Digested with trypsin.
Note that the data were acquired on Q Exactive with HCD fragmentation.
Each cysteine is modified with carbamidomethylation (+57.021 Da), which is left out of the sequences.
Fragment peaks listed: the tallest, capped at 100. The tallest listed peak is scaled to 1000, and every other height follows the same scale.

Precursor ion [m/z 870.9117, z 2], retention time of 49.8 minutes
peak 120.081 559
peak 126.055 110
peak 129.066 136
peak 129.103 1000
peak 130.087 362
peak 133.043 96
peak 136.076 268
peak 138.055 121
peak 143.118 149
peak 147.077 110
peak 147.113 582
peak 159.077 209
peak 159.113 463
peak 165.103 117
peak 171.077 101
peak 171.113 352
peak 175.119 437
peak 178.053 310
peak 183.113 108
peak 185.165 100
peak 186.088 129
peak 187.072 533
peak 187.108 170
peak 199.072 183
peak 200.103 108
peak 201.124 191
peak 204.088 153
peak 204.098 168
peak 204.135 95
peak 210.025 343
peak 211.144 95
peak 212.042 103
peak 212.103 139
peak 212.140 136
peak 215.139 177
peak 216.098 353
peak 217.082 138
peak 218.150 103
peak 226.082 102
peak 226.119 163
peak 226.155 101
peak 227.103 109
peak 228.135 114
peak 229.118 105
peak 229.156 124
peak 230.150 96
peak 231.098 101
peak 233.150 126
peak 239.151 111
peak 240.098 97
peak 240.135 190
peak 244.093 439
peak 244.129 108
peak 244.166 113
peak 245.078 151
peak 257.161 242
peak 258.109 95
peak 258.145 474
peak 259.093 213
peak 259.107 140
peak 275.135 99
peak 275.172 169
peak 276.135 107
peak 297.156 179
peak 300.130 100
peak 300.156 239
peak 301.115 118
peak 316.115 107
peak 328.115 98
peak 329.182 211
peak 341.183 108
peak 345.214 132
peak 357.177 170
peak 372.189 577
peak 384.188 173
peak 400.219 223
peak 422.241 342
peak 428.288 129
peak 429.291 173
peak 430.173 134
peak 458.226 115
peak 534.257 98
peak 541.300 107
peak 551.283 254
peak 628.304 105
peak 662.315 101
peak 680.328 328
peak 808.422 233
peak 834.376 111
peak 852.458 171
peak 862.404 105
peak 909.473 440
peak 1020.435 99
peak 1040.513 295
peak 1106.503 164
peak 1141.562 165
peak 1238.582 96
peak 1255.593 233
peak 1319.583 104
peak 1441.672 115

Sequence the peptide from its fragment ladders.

Precursor m/z 870.9117 at 2+ works out to 1739.809 Da neutral mass.

Series: y; read from: C-terminus; start: water plus a proton (19.018):
y1 147.113: +128.095 = K
y2 275.172: +128.059 = Q
y3 422.241: +147.069 = F
y4 551.283: +129.042 = E
y5 680.328: +129.045 = E
y6 808.422: +128.094 = K
y7 909.473: +101.051 = T
y8 1040.513: +131.040 = M
y9 1141.562: +101.049 = T
y10 1255.593: +114.031 = N
y 1441.672: +186.079 = a gap, perhaps W, or A + D, or E + G
Mass difference, last y ion to MH+: 299.14 = a gap, perhaps L/I + W

b series from the N-terminal end, starting value H+ (1.007):
b2 171.113: +170.106 = a gap, perhaps A + V, or G + L/I
b3 300.156: +129.043 = E
b4 357.177: +57.021 = G
b 1319.583: +962.406 = an unresolved gap
Spacing between the final b ion and MH+ minus water: 403.22 = an unresolved gap

Given the precursor mass, the b ion at 357.177 and the y ion at 1255.593 break bonds that are 129.05 apart: E

Together the steps give [gap 170.106]EGENTMTKEEFQK, with each open stretch written as its mass.

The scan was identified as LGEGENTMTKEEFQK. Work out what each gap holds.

LG weighs 170.106, for the gap of 170.106.
Its calculated mass is 1739.804 Da, and the precursor gives 1739.809.

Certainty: near certain
Marked peaks: 120.081 [immonium F], 129.103 [y1-H2O+], 130.087 [y1-NH3+], 143.118 [a2+], 147.113 [y1+], 171.113 [b2+], 226.082 [int. GEG-H2O], 244.093 [int. GEG], 257.161 [y2-H2O+], 258.145 [y2-NH3+], 275.172 [y2+], 300.156 [b3+], 301.115 [int. GEN], 316.115 [int. EGE], 329.182 [a4+], 357.177 [b4+], 422.241 [y3+], 534.257 [y4-NH3+], 551.283 [y4+], 628.304 [y10++], 662.315 [y5-H2O+], 680.328 [y5+], 808.422 [y6+], 862.404 [precursor-NH3++], 909.473 [y7+], 1040.513 [y8+], 1141.562 [y9+], 1238.582 [y10-NH3+], 1255.593 [y10+], 1319.583 [b12+], 1441.672 [y12+]